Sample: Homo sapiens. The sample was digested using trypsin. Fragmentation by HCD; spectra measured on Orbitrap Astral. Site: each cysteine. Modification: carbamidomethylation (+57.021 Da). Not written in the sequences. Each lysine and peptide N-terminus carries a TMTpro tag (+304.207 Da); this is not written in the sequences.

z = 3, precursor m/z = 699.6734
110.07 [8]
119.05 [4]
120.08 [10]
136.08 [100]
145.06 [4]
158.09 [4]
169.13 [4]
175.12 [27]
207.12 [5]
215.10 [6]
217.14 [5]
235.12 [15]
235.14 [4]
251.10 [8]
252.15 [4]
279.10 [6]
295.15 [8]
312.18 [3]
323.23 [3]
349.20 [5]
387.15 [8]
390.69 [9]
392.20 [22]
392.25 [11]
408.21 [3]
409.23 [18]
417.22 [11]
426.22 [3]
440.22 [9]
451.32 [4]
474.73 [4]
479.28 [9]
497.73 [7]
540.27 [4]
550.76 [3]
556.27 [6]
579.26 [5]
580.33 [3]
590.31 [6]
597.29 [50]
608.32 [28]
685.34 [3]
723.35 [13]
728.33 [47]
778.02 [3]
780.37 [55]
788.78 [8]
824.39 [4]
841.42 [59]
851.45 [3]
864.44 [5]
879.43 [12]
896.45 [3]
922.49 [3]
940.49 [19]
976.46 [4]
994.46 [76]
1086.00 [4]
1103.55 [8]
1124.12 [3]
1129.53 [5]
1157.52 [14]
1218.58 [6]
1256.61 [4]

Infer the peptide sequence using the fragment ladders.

The precursor, m/z 699.6734 with charge state 3+, has neutral mass 2095.998 Da.

The y ions, taken from the C-terminus, build up from water plus a proton (19.018):
y1 175.12: +156.10 = R
y2 312.18: +137.06 = H
y3 409.23: +97.05 = P
y4 540.27: +131.04 = M
y5 597.29: +57.02 = G
y6 728.33: +131.04 = M
y7 841.42: +113.09 = L/I
y8 940.49: +99.07 = V
y9 1103.55: +163.06 = Y
y10 1218.58: +115.03 = D
What remains between the final y ion and the whole peptide (MH+)? 878.43 = a stretch that the mass alone does not identify

For the b series, read from the N-terminus and start from a proton (1.007):
b1 392.25: +391.24 = S with the terminal +304.21
b2 479.28: +87.03 = S
b3 608.32: +129.04 = E
b4 723.35: +115.03 = maybe D
b5 780.37: +57.02 = G
b6 879.43: +99.06 = V
b7 994.46: +115.03 = D
b8 1157.52: +163.06 = Y
b9 1256.61: +99.09 = V

So far the sequence reads SSE(115.03 Da)GVDYVLMGMPHR, with masses in place of the unread parts. L stands for leucine or isoleucine, which have the same mass.

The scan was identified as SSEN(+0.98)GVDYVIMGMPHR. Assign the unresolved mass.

Gap 115.03 -> N(+0.98) (115.027)
Total: 2095.999 Da calculated, 2095.998 Da from the precursor.

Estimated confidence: 99%
Interpreted peaks:
136.08 Y immonium
994.46 b7
841.42 y7
780.37 b5
597.29 y5
728.33 y6
608.32 b3
175.12 y1
392.20 y3-NH3
940.49 y8
409.23 y3
235.12 PH internal
1157.52 b8
723.35 b4
879.43 b6
392.25 b1
479.28 b2
387.15 N(+0.98)GVD internal
251.10 DY-CO internal
295.15 y2-NH3
1103.55 y9
110.07 H immonium
215.10 VD internal
279.10 DY internal
1218.58 y10
590.31 b3-H2O
207.12 PH-CO internal
1129.53 a8
158.09 y1-NH3
540.27 y4
824.39 y7-NH3
1256.61 b9
976.46 b7-H2O
580.33 a3
312.18 y2